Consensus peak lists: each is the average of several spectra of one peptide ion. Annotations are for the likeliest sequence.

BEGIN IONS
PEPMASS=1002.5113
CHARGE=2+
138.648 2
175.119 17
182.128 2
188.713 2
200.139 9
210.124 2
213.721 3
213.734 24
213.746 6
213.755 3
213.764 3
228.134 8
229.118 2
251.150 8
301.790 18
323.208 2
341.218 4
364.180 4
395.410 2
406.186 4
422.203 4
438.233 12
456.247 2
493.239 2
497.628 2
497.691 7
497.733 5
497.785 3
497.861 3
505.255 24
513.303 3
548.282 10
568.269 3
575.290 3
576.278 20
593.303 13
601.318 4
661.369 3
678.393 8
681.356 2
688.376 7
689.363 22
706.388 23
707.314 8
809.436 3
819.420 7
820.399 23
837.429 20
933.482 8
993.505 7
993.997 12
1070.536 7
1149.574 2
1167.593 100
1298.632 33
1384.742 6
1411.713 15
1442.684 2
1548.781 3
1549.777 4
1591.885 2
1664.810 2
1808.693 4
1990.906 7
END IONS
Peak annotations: y1 (175.119); y3 (406.186); y4 (505.255); y6 (707.314); y7 (820.399); y8 (933.482); y9 (1070.536); y10 (1167.593); y11 (1298.632); y12 (1411.713); y13 (1548.781); b2 (228.134); b3 (341.218); b4 (456.247); b5 (593.303); b6 (706.388); b7 (837.429); b12 (1384.742); y10-H2O (1149.574); b2-H2O (210.124); b3-H2O (323.208); b4-H2O (438.233); b5-H2O (575.290); b5-NH3 (576.278); b6-H2O (688.376); b6-NH3 (689.363); b7-H2O (819.420); a2 (200.139); a6 (678.393); a7 (809.436); precursor-H2O(2+) (993.505); precursor-NH3(2+) (993.997); internal LD (229.118); internal HL (251.150); y13 M+1 (1549.777)
Candidate sequences:
#1 QVLDHLMPHLLSDVC[Carbamidomethyl]AR, high, 99%
Elemental formula: C86H142N26O25S2; Theoretical neutral mass: 2003.0081 Da; Intensity explained: 76%; Cleavages seen: 14 of 16; Protein match: Bifunctional glutamine synthetase adenylyltransferase/adenylyl-removing enzyme (glnE, P30870); Protein positions: 502-518; Order not shown by the fragments: Q1-V2, C15-A16

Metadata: The sample is from Escherichia coli. MS2 fragmentation method: HCD.